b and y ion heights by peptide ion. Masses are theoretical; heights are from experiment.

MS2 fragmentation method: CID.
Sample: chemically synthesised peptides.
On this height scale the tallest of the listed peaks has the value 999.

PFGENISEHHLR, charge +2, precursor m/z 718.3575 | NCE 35
245.13 [68] (b2)
288.20 [127] (y2)
302.15 [69] (b3)
425.26 [313] (y3)
431.19 [245] (b4)
446.24 [16] (y7(2+))
503.26 [58] (y8(2+))
506.23 [46] (b9(2+))
545.24 [113] (b5)
562.32 [610] (y4)
567.79 [37] (y9(2+))
596.30 [697] (y10(2+))
631.30 [57] (b11(2+))
658.32 [298] (b6)
669.83 [438] (y11(2+))
691.36 [374] (y5)
745.35 [35] (b7)
778.40 [999] (y6)
874.39 [82] (b8)
891.48 [254] (y7)
1005.52 [681] (y8)
1011.45 [273] (b9)
1134.57 [81] (y9)
1148.51 [181] (b10)
1191.59 [391] (y10)
1261.60 [205] (b11)
1338.65 [58] (y11)

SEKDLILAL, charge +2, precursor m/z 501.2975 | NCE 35
203.14 [231] (y2)
217.08 [35] (b2)
316.22 [160] (y3)
345.18 [34] (b3)
400.23 [99] (b7(2+))
429.31 [46] (y4)
435.75 [999] (b8(2+))
460.20 [6] (b4)
542.39 [4] (y5)
573.29 [62] (b5)
657.42 [10] (y6)
686.37 [323] (b6)
785.51 [84] (y7)
799.46 [502] (b7)
870.49 [343] (b8)
914.56 [1] (y8)

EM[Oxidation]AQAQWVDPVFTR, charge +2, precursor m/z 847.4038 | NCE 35
276.17 [43] (y2)
277.09 [16] (b2)
348.12 [13] (b3)
417.23 [1] (y7(2+))
423.24 [154] (y3)
476.18 [33] (b4)
522.30 [5] (y4)
547.22 [48] (b5)
574.30 [8] (y9(2+))
619.36 [755] (y5)
673.85 [40] (y11(2+))
675.28 [119] (b6)
709.36 [54] (y12(2+))
734.38 [999] (y6)
782.88 [12] (y13(2+))
833.45 [440] (y7)
861.36 [73] (b7)
960.42 [299] (b8)
1019.53 [645] (y8)
1075.45 [290] (b9)
1147.59 [278] (y9)
1172.50 [1] (b10)
1218.63 [190] (y10)
1271.57 [89] (b11)
1346.69 [35] (y11)
1417.72 [75] (y12)
1418.64 [77] (b12)
1519.69 [19] (b13)

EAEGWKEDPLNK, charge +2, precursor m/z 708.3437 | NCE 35
201.09 [1] (b2)
261.16 [98] (y2)
330.13 [6] (b3)
351.17 [1] (b6(2+))
358.18 [1] (y6(2+))
374.24 [22] (y3)
387.15 [9] (b4)
422.23 [5] (y7(2+))
471.29 [999] (y4)
515.27 [7] (y8(2+))
521.73 [3] (b9(2+))
543.78 [99] (y9(2+))
573.23 [37] (b5)
586.32 [56] (y5)
608.30 [74] (y10(2+))
635.29 [14] (b11(2+))
643.82 [80] (y11(2+))
715.36 [41] (y6)
830.37 [37] (b7)
843.46 [133] (y7)
945.39 [861] (b8)
1029.54 [28] (y8)
1042.45 [5] (b9)
1086.56 [69] (y9)
1155.53 [61] (b10)
1215.60 [11] (y10)
1269.57 [41] (b11)
1286.64 [2] (y11)

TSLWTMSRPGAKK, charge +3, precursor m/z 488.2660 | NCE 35
147.11 [32] (y1)
173.63 [22] (y3(2+))
189.09 [89] (b2)
202.14 [11] (y4(2+))
250.66 [1] (y5(2+))
275.21 [13] (y2)
302.17 [44] (b3)
328.71 [59] (y6(2+))
346.24 [21] (y3)
372.23 [61] (y7(2+))
403.27 [90] (y4)
437.75 [105] (y8(2+))
482.24 [496] (b8(2+))
500.32 [114] (y5)
559.28 [29] (b10(2+))
581.31 [405] (y10(2+))
589.30 [53] (b5)
594.80 [46] (b11(2+))
637.86 [999] (y11(2+))
656.42 [12] (y6)
658.84 [42] (b12(2+))
681.37 [140] (y12(2+))
720.34 [13] (b6)
743.45 [17] (y7)
807.37 [10] (b7)
874.49 [4] (y8)
963.47 [6] (b8)
975.54 [3] (y9)

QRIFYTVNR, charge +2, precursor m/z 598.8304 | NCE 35
175.12 [125] (y1)
245.14 [5] (y4(2+))
273.16 [18] (b4(2+))
285.17 [285] (b2)
289.16 [101] (y2)
388.23 [117] (y3)
398.25 [94] (b3)
400.21 [83] (y6(2+))
405.22 [17] (b6(2+))
454.75 [21] (b7(2+))
456.75 [36] (y7(2+))
489.28 [431] (y4)
534.80 [195] (y8(2+))
545.32 [183] (b4)
652.34 [480] (y5)
708.38 [187] (b5)
799.41 [593] (y6)
809.43 [196] (b6)
908.50 [314] (b7)
912.49 [999] (y7)
1022.54 [406] (b8)

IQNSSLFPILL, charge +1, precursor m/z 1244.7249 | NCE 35
358.27 [1] (y3)
443.22 [9] (b4)
455.32 [22] (y4)
530.26 [5] (b5)
602.39 [49] (y5)
643.34 [13] (b6)
715.48 [4] (y6)
790.41 [60] (b7)
802.51 [4] (y7)
887.46 [22] (b8)
1000.55 [123] (b9)
1003.58 [6] (y9)
1113.63 [344] (b10)
1131.64 [999] (y10)

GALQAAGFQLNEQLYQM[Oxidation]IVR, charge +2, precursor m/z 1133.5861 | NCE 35
370.21 [7] (b4)
387.27 [119] (y3)
441.25 [87] (b5)
512.28 [148] (b6)
534.31 [267] (y4)
569.30 [74] (b7)
662.37 [570] (y5)
711.87 [2] (y11(2+))
716.37 [271] (b8)
775.90 [7] (y12(2+))
825.43 [999] (y6)
844.43 [218] (b9)
849.44 [11] (y13(2+))
913.47 [85] (y15(2+))
938.51 [568] (y7)
948.99 [225] (y16(2+))
957.52 [449] (b10)
1013.01 [177] (y17(2+))
1066.57 [592] (y8)
1069.56 [245] (y18(2+))
1071.56 [208] (b11)
1195.61 [418] (y9)
1200.60 [265] (b12)
1309.66 [855] (y10)
1328.66 [194] (b13)
1422.74 [629] (y11)
1441.74 [468] (b14)
1550.80 [643] (y12)
1604.81 [261] (b15)
1697.87 [218] (y13)
1732.87 [191] (b16)
1754.89 [583] (y14)
1825.93 [222] (y15)
1879.90 [82] (b17)
1896.96 [89] (y16)
1992.98 [96] (b18)

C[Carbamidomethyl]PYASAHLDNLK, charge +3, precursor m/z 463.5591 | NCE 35
147.11 [11] (y1)
187.62 [3] (y3(2+))
245.14 [1] (y4(2+))
258.09 [35] (b2)
260.20 [13] (y2)
301.68 [10] (y5(2+))
370.21 [161] (y6(2+))
374.24 [77] (y3)
394.16 [244] (b7(2+))
405.73 [115] (y7(2+))
421.15 [58] (b3)
449.24 [483] (y8(2+))
450.71 [52] (b8(2+))
484.76 [460] (y9(2+))
489.27 [108] (y4)
492.19 [14] (b4)
508.22 [89] (b9(2+))
565.24 [69] (b10(2+))
566.29 [999] (y10(2+))
579.22 [5] (b5)
602.35 [218] (y5)
614.82 [494] (y11(2+))
621.78 [142] (b11(2+))
650.26 [30] (b6)
739.41 [31] (y6)
787.32 [8] (b7)
810.45 [2] (y7)
897.48 [30] (y8)
968.52 [4] (y9)
1129.47 [12] (b10)